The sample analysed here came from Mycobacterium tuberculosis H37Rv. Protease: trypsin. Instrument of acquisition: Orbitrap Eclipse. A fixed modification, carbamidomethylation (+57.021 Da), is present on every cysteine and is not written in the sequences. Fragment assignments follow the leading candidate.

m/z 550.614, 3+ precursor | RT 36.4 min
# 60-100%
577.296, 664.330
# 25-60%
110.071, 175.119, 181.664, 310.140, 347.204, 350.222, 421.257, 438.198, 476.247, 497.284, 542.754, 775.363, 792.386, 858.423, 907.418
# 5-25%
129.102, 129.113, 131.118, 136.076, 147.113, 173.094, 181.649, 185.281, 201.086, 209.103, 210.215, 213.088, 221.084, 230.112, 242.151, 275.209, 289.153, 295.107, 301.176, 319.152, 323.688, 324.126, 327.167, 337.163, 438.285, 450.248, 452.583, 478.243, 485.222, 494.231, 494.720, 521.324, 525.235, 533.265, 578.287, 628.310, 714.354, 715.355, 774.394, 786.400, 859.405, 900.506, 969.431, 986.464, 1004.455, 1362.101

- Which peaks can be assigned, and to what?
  {"y1 +R": 175.119, "y3 +TA": 347.204, "y4 +E": 476.247, "y5 +T": 577.296, "y5²⁺": 289.153, "y6 +S": 664.330, "y7 +Q": 792.386, "y8 +D": 907.418, "y9 +P": 1004.455, "b3 +VLH": 350.222, "b4 +A": 421.257, "b6²⁺ +QP": 323.688, "y4-NH3²⁺": 230.112, "y7-NH3": 775.363, "y9-H2O": 986.464, "y9-NH3²⁺": 494.231, "y10-NH3²⁺": 542.754, "internal TA": 173.094, "internal HA": 209.103, "internal PD": 213.088, "internal PPD": 310.140, "internal HAQ": 337.163, "internal QPPD": 438.198, "internal LHAQ": 450.248, "internal PPDQS": 525.235, "imm H": 110.071, "imm R": 129.113}

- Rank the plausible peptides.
  1. VLHAQPPDQSTETAR (near certain)